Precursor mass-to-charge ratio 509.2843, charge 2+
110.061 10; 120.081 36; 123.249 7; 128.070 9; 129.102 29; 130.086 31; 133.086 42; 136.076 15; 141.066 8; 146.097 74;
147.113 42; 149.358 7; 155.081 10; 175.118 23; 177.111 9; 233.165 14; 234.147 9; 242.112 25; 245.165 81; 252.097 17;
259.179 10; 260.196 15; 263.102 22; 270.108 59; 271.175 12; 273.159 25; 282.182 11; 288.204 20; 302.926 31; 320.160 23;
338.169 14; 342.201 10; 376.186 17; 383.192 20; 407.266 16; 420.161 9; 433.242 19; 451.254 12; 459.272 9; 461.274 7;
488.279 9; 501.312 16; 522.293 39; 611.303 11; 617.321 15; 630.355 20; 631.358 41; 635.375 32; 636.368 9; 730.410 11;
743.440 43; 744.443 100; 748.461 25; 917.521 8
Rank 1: (+26.02)-ENLLDFIK, highly likely, 85% or other, less likely, 15%
Mods: an acetaldehyde adduct on the N-terminus; Explained intensity: 35%; Cleavages seen: 6 of 7; Protein match: Protein disulfide-isomerase (P4HB, P07237); Location: 223-230; Precursor neutral mass: 1016.554 Da; Order not shown by the fragments: E1-N2
Labelled peaks:
120.081 → immonium F
128.070 → a1
129.102 → y1-H2O
130.086 → y1-NH3
147.113 → y1
242.112 → a2
252.097 → b2-H2O
260.196 → y2
270.108 → b2
342.201 → internal-LLD
376.186 → internal-LDF
383.192 → b3
407.266 → y3
522.293 → y4
611.303 → b5
635.375 → y5
748.461 → y6

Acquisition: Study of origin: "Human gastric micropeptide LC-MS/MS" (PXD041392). Sample from Homo sapiens. Sample conditions: extract: 3-10 kDa ultrafiltration fraction. Enzymatic digestion was performed using trypsin. Acquired on Orbitrap Fusion Lumos with HCD.